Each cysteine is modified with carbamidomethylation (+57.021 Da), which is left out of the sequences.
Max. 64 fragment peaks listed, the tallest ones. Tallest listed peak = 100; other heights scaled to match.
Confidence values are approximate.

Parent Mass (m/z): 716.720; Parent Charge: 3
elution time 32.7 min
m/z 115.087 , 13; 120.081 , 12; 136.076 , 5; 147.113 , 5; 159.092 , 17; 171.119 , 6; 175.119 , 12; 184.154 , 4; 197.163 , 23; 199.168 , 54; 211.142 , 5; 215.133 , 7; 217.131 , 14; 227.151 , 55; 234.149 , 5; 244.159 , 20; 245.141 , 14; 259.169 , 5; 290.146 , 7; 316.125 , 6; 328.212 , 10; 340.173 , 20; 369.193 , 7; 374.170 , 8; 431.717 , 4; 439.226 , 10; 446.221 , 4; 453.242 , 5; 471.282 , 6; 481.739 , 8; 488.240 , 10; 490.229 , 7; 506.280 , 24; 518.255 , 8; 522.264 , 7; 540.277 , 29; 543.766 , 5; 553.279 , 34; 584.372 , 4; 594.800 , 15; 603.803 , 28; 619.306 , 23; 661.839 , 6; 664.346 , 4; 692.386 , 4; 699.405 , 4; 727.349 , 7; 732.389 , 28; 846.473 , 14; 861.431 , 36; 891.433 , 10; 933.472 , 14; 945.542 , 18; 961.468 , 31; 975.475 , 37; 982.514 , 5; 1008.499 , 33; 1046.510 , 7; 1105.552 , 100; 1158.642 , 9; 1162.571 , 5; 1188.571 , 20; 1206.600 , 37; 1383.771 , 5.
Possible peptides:
1. [Delta:H(2)C(2)]-VVNNSPQPQNVVFDVQIPK (confidence 0.40)
2. something unlisted (confidence 0.60)
Ion assignments: 120.081 immonium F | 147.113 y1 | 197.163 a2 | 453.242 b4 | 522.264 b5-H2O | 540.277 b5 | 584.372 y5 | 692.386 y12^2 | 699.405 y6 | 846.473 y7 | 945.542 y8 | 1158.642 y10 | 1383.771 y12

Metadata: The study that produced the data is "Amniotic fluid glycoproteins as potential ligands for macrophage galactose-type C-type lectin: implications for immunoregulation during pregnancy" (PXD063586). This sample is of Homo sapiens origin. Recorded for this sample: material: amniotic fluid. The protease used was trypsin. Spectra were acquired on Orbitrap Exploris 480.